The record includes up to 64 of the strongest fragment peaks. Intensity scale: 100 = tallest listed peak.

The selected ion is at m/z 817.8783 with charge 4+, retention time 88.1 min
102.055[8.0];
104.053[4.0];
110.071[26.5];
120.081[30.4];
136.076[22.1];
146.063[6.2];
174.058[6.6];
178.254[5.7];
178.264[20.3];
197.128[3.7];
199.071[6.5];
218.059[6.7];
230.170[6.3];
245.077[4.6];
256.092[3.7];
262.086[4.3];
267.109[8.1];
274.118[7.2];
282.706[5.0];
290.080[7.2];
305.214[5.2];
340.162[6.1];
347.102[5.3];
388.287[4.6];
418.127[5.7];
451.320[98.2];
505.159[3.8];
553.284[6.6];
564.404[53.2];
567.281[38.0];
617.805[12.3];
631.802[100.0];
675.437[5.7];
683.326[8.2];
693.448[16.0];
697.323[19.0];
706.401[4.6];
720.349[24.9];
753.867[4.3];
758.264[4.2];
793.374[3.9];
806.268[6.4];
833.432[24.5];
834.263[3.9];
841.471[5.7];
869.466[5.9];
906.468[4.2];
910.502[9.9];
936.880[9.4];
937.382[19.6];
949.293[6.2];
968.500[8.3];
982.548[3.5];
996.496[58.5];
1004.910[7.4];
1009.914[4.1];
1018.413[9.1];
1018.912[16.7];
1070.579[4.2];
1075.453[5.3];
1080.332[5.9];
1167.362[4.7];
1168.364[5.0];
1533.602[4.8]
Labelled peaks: 451.320 y1 +K[+304.2071], 564.404 y2 +L, 282.706 y2++, 693.448 y3 +E, 910.502 y5 +GC[+57.0215], 174.058 b1 +[+42.0106]-M, 418.127 b3 +ED, 505.159 b4 +S, 675.437 y3-H2O, 906.468 y12-NH3++, 834.263 b7-CH4SO, 146.063 a1, 340.162 internal-PQN, 347.102 internal-GC[+57.0215]E, 706.401 internal-PLRPQN, 102.055 immonium E, 104.053 immonium M, 120.081 immonium F, 136.076 immonium Y, 305.214 cleaved tag
Peptide: [+42.0106]-MEDSM[+15.9949]DMNMSPLRPQNYLFGC[+57.0215]ELK[+304.2071] (prob. 35%); alternatively [+42.0106]-MEDSMDM[+15.9949]NMSPLRPQNYLFGC[+57.0215]ELK[+304.2071] (prob. 25%); alternatively [+42.0106]-MEDSMDMNM[+15.9949]SPLRPQNYLFGC[+57.0215]ELK[+304.2071] (prob. 25%)
Source protein: Nucleophosmin (Npm1, Q5BL09); Position in protein: 1-24; Observed mass: 3267.484 Da

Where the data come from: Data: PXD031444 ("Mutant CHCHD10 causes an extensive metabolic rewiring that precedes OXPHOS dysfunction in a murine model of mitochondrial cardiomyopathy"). Taxon: Mus musculus. Sample conditions: material: heart. Cleaved with trypsin. Tandem mass spectra were obtained on Orbitrap Fusion Lumos by means of HCD fragmentation.